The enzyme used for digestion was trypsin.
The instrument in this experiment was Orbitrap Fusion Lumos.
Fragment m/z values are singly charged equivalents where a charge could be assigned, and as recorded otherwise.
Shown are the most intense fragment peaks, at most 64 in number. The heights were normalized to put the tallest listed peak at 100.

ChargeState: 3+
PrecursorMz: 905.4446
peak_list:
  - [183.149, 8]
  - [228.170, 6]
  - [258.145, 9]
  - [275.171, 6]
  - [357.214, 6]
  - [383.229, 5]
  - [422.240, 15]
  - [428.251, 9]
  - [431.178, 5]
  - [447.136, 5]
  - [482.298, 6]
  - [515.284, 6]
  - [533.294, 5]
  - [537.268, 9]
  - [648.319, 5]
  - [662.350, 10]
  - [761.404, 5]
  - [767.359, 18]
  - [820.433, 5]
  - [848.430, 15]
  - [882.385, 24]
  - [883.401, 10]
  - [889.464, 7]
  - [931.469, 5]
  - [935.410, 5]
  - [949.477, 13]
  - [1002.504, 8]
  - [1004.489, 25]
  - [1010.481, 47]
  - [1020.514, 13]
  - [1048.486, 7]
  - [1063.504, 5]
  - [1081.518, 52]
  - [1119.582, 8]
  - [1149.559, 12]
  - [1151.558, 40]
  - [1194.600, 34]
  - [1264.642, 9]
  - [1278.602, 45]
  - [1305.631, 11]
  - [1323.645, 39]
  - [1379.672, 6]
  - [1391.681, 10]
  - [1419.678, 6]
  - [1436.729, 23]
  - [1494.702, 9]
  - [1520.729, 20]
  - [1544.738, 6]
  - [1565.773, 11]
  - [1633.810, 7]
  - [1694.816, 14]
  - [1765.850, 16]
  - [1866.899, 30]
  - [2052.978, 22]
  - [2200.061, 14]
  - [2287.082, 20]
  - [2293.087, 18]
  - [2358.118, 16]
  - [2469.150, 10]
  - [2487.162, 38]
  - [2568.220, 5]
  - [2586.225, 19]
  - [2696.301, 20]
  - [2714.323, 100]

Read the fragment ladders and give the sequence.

The precursor at m/z 905.4446, charge 3+, has a neutral mass of 2713.312 Da.

y ladder from the C-terminus, baseline water + proton = 19.018:
y2 275.171: +256.153 = a mass that would fit K + Q
y3 422.240: +147.069 = F
y4 537.268: +115.028 = D
y6 767.359: +230.091 = a mass that would fit E + T, or M + V
y7 882.385: +115.026 = D
y8 1010.481: +128.096 = K
y9 1081.518: +71.037 = A
y10 1194.600: +113.082 = L/I
y11 1323.645: +129.045 = E
y12 1436.729: +113.084 = L/I
y13 1565.773: +129.044 = E
y14 1694.816: +129.043 = E
y15 1765.850: +71.034 = A
y16 1866.899: +101.049 = T
y17 2052.978: +186.079 = W
y18 2200.061: +147.083 = F
y19 2287.082: +87.021 = S
y20 2358.118: +71.036 = A
y21 2487.162: +129.044 = E
y22 2586.225: +99.063 = V
Spacing between the final y ion and MH+: 128.09 = K

b series, read from the N-terminus, starting from a proton (1.007):
b2 228.170: +227.163 = a mass that would fit K + V
b3 357.214: +129.044 = E
b4 428.251: +71.037 = A
b5 515.284: +87.033 = S
b6 662.350: +147.066 = F
b7 848.430: +186.080 = W
b8 949.477: +101.047 = T
b9 1020.514: +71.037 = A
b10 1149.559: +129.045 = E
b11 1278.602: +129.043 = E
b12 1391.681: +113.079 = L/I
b13 1520.729: +129.048 = E
b14 1633.810: +113.081 = L/I
b? 2293.087: +659.277 = a gap (residues unknown)
b? 2568.220: +275.133 = a mass that would fit F + Q, or K + M(+15.99)
Difference between MH+ less water and the last b ion: 128.09 = K

Across the two ladders, b 2568.220 to the complement of y 275.171: 128.06 = Q

Putting the steps together: KVEASFWTAEELELAKD<230.091>DFQK. This is not a full sequence. Mass does not tell L from I, so L stands for either.

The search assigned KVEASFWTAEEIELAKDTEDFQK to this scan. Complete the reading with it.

230.091: TE, 230.090 by calculation
Whole peptide: calculated 2713.312 Da, measured 2713.312.

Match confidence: 99%
Ions assigned: {"275.17": "y2+", "422.24": "y3+", "537.27": "y4+", "767.36": "y6+", "882.39": "y7+", "1010.48": "y8+", "1081.52": "y9+", "1194.60": "y10+", "1323.65": "y11+", "1436.73": "y12+", "1565.77": "y13+", "1694.82": "y14+", "1765.85": "y15+", "1866.90": "y16+", "2052.98": "y17+", "2200.06": "y18+", "2287.08": "y19+", "2358.12": "y20+", "2487.16": "y21+", "2586.23": "y22+", "228.17": "b2+", "357.21": "b3+", "428.25": "b4+", "515.28": "b5+", "258.15": "b5++", "662.35": "b6+", "848.43": "b7+", "949.48": "b8+", "1020.51": "b9+", "1149.56": "b10+", "1278.60": "b11+", "1391.68": "b12+", "1520.73": "b13+", "1633.81": "b14+", "2293.09": "b20+", "2568.22": "b22+", "1063.50": "y9-H2O+", "1305.63": "y11-H2O+", "2469.15": "y21-H2O+", "931.47": "b8-H2O+", "1002.50": "b9-H2O+", "820.43": "a7+", "2714.32": "precursor+", "431.18": "internal TAEE"}